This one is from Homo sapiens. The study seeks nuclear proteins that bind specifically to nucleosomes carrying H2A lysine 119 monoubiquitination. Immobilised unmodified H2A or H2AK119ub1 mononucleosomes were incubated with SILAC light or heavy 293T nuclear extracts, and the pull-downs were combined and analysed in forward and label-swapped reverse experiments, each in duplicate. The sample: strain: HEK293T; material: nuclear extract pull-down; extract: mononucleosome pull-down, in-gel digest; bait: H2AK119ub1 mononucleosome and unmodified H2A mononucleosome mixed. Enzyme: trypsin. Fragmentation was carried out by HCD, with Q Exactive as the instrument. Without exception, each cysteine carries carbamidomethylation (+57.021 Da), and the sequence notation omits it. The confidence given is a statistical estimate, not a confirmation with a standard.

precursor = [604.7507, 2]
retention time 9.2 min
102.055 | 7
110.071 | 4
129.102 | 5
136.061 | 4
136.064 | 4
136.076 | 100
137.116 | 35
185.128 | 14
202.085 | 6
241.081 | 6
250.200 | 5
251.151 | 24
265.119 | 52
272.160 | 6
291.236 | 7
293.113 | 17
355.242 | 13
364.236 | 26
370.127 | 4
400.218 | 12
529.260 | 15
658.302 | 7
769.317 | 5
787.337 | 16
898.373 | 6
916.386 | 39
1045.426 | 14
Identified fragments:
E immonium: 102.055
Y immonium: 136.076
y1: 185.128
a2: 265.119
y2: 272.160
b2: 293.113
y3: 400.218
y4: 529.260
y5: 658.302
y6: 787.337
y7-H2O: 898.373
y7: 916.386
y8: 1045.426
Top hit: YEEEEEQSR(+10.01)
Assignment confidence: high, 99%
Formula: C42[13C]6H71N9[15N]4O23
Monoisotopic mass: 1207.4868 Da
Error: +0.0 ppm
Bond coverage: 8 of 8
From protein: FACT complex subunit SPT16 (SUPT16H, Q9Y5B9)
Organism: Homo sapiens
Neutral mass: 1207.487 Da